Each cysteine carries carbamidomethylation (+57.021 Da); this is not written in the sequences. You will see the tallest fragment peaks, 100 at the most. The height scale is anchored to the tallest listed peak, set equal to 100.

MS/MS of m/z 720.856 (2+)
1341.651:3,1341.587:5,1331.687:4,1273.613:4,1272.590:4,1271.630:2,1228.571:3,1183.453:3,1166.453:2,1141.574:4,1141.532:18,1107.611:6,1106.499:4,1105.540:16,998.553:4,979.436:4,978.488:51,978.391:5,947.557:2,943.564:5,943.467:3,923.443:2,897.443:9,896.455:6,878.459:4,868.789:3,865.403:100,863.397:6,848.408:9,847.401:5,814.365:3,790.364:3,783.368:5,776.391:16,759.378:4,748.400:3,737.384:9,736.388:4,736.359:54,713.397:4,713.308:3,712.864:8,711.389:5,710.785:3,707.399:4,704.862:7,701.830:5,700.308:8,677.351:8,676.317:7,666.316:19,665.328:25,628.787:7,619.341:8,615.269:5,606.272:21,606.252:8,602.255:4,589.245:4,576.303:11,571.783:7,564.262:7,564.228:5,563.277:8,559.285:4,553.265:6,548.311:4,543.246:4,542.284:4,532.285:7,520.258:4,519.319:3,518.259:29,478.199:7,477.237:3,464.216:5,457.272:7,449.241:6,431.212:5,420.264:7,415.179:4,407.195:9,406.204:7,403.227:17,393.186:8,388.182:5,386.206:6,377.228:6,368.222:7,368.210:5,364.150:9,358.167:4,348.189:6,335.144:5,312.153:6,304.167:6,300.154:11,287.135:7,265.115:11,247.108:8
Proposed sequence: VAEYLEAFDVER
Probability correct: 99%
Modifications: none
Molecular formula: C65H97N15O22
Matched intensity: 44%
Bond coverage: 9 of 11
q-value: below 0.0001
Species: Flavobacterium johnsoniae
Residues the ladder does not order: A2-E3, E11-R12
Ion assignments:
y7 865.403
y6 736.359
y8 978.488
y4 518.259
y5 665.328
y9 1141.532
y3 403.227
b7 776.391
b5 576.303
b3 300.154
internal-AEY 364.150
y2-NH3 287.135
y3-NH3 386.206
y2 304.167
y7-H2O 847.401
a5 548.311
internal-AEYL 477.237
y11 1341.651
b8 923.443

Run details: The biological source of the sample is Flavobacterium johnsoniae. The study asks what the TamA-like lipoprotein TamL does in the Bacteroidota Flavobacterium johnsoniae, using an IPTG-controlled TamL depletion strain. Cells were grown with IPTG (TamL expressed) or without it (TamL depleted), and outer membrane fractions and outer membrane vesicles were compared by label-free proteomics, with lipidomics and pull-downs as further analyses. Conditions of this sample: medium: CYE medium. Protease: trypsin. Note that the instrument was timsTOF Pro.